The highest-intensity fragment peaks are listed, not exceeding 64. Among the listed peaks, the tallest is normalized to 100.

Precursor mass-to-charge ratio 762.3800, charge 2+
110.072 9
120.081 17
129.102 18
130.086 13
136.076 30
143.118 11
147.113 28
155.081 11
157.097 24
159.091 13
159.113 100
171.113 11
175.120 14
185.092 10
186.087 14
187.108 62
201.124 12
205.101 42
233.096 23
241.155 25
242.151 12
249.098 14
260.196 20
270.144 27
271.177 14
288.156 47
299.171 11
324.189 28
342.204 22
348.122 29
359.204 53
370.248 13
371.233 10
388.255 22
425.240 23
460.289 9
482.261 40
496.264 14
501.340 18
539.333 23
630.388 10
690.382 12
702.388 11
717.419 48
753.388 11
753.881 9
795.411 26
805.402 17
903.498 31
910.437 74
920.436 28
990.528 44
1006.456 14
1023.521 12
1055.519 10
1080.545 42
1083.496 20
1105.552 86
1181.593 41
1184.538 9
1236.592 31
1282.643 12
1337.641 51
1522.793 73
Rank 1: SVTMDSWSEIQIK, 99%
Mods: none; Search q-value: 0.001; Neutral mass: 1522.745 Da; Order not shown by the fragments: S1-V2
What each peak is: 147.113 = y1+ | 260.196 = y2+ | 388.255 = y3+ | 501.340 = y4+ | 630.388 = y5+ | 717.419 = y6+ | 903.498 = y7+ | 990.528 = y8+ | 1105.552 = y9+ | 1236.592 = y10+ | 1337.641 = y11+ | 187.108 = b2+ | 288.156 = b3+ | 129.102 = y1-H2O+ | 130.086 = y1-NH3+ | 370.248 = y3-H2O+ | 371.233 = y3-NH3+ | 270.144 = b3-H2O+ | 159.113 = a2+ | 201.124 = internal-VT | 205.101 = internal-TM-CO | 233.096 = internal-TM | 242.151 = internal-IQ | 348.122 = internal-TMD | 159.091 = imm. W

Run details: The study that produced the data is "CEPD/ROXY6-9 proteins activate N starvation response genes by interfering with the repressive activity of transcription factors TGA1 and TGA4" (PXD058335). The sample was obtained from Arabidopsis thaliana. Conditions of this sample: strain: Col-0; material: root; treatment: biotin 150 µM, 1 h; extract: streptavidin pull-down of biotinylated proteins. Digestion was done with trypsin. Which instrument? Q Exactive HF. Note that fragments of known charge are reported as if singly charged.